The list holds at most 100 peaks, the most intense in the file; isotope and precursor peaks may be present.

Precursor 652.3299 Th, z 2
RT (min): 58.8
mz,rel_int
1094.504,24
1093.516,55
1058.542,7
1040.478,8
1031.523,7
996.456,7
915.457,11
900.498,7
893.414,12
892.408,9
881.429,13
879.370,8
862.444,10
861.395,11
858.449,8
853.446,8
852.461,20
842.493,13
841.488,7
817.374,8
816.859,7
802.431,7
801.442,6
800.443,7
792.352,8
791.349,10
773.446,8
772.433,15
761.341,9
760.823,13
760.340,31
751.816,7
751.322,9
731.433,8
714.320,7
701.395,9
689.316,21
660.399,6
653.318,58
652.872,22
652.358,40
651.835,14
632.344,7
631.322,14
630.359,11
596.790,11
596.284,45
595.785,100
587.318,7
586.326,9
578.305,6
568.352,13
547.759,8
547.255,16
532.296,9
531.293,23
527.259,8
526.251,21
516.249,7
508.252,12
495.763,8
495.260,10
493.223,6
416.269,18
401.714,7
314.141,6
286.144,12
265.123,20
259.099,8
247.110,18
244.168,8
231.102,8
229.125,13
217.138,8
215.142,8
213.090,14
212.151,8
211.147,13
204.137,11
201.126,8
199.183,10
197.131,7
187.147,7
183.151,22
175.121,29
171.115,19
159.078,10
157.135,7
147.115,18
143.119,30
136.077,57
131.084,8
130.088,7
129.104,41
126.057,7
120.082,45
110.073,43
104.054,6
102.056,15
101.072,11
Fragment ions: y1 +R at 175.121, y7 at 881.429, y8 +D at 996.456, y9 +P at 1093.516, y9++ at 547.255, y10++ +P at 595.785, b2 +IP at 211.147, a2 at 183.151, Imm-E at 102.056, Imm-M at 104.054, Imm-F at 120.082, y9++ iso1 at 547.759, y10++ iso1 at 596.284, y10++ iso2 at 596.790
Rank 1: IPPDGEFELMR
Estimated probability: 0.99
Not ruled out: none close
Modifications: none
Calculated monoisotopic mass: 1302.6278 Da
Bonds covered: 5 of 10
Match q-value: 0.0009
Species: Homo sapiens
Precursor neutral mass: 1302.645 Da
Residues whose order the peaks leave open: G5-M10

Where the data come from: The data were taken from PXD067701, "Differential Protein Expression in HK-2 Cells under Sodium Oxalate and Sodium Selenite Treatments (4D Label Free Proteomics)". Organism of origin: Homo sapiens. The sample: strain: HK-2; material: cells. Cleaved with trypsin. Fragmentation by HCD; spectra measured on Q Exactive.